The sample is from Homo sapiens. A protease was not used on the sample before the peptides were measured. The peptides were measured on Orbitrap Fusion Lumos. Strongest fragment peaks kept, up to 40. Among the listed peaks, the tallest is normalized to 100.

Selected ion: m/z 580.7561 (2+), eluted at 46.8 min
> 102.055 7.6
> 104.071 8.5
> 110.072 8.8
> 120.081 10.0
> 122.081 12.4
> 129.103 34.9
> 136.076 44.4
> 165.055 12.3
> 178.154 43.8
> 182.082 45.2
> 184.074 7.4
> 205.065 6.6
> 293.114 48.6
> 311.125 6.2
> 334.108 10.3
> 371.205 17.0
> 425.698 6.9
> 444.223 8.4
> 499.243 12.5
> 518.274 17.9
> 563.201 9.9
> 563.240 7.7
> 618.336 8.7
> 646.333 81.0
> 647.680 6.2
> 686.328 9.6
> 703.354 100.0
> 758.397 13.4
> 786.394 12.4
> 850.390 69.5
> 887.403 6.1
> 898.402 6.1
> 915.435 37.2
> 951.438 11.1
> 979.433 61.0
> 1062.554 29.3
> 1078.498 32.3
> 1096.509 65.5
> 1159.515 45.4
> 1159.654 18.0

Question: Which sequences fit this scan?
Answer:
1. RVDFQGM[Oxidation]EY (almost certain, 99%)

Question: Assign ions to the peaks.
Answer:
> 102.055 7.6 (immonium E)
> 104.071 8.5 (n/a)
> 110.072 8.8 (n/a)
> 120.081 10.0 (immonium F)
> 122.081 12.4 (n/a)
> 129.103 34.9 (n/a)
> 136.076 44.4 (immonium Y)
> 165.055 12.3 (n/a)
> 178.154 43.8 (n/a)
> 182.082 45.2 (y1)
> 184.074 7.4 (n/a)
> 205.065 6.6 (int GM[Oxidation])
> 293.114 48.6 (y2-H2O)
> 311.125 6.2 (y2)
> 334.108 10.3 (int GM[Oxidation]E)
> 371.205 17.0 (b3)
> 425.698 6.9 (b7²⁺)
> 444.223 8.4 (n/a)
> 499.243 12.5 (n/a)
> 518.274 17.9 (b4)
> 563.201 9.9 (n/a)
> 563.240 7.7 (n/a)
> 618.336 8.7 (a5)
> 646.333 81.0 (b5)
> 647.680 6.2 (n/a)
> 686.328 9.6 (b6-NH3)
> 703.354 100.0 (b6)
> 758.397 13.4 (n/a)
> 786.394 12.4 (b7-CH4SO)
> 850.390 69.5 (b7)
> 887.403 6.1 (n/a)
> 898.402 6.1 (n/a)
> 915.435 37.2 (b8-CH4SO)
> 951.438 11.1 (a8)
> 979.433 61.0 (b8)
> 1062.554 29.3 (n/a)
> 1078.498 32.3 (n/a)
> 1096.509 65.5 (n/a)
> 1159.515 45.4 (n/a)
> 1159.654 18.0 (n/a)

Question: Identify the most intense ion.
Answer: Assignment for m/z 703.354: b6, i.e. the first 6 residues (RVDFQG), charge 1+.

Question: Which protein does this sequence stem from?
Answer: Eukaryotic peptide chain release factor subunit 1 (ETF1, P62495), residues 416 to 424.